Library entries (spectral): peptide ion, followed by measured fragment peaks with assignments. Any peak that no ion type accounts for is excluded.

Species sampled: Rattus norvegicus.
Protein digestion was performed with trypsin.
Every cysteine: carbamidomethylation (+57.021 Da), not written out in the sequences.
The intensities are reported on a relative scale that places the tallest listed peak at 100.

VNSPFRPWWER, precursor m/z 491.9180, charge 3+
m/z=112.087 rel_int=25 assignment=Imm-R-NH3
m/z=120.081 rel_int=86 assignment=Imm-F
m/z=158.092 rel_int=17 assignment=y1-NH3+
m/z=159.092 rel_int=42 assignment=Imm-W
m/z=175.119 rel_int=100 assignment=y1+
m/z=197.092 rel_int=31 assignment=b2-NH3+
m/z=214.119 rel_int=50 assignment=b2+
m/z=538.776 rel_int=29 assignment=y7++
m/z=587.302 rel_int=63 assignment=y8++
m/z=630.817 rel_int=61 assignment=y9++
m/z=679.328 rel_int=43 assignment=y10-NH3++
m/z=687.839 rel_int=51 assignment=y10++
m/z=688.341 rel_int=53 assignment=y10++ M+1
m/z=773.373 rel_int=74 assignment=y5+
m/z=1059.514 rel_int=18 assignment=y7-NH3+
Confidence in the match: 0.99

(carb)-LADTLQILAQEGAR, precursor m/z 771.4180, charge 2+
m/z=129.102 rel_int=88 assignment=a1+
m/z=157.097 rel_int=100 assignment=b1+
m/z=175.119 rel_int=24 assignment=y1+
m/z=228.135 rel_int=36 assignment=b2+
m/z=303.178 rel_int=44 assignment=y3+
m/z=343.161 rel_int=24 assignment=b3+
m/z=426.199 rel_int=53 assignment=b4-H2O+
m/z=631.316 rel_int=58 assignment=y6+
m/z=744.401 rel_int=85 assignment=y7+
m/z=857.486 rel_int=70 assignment=y8+
m/z=985.540 rel_int=49 assignment=y9+
m/z=1098.624 rel_int=41 assignment=y10+
Confidence in the match: 0.85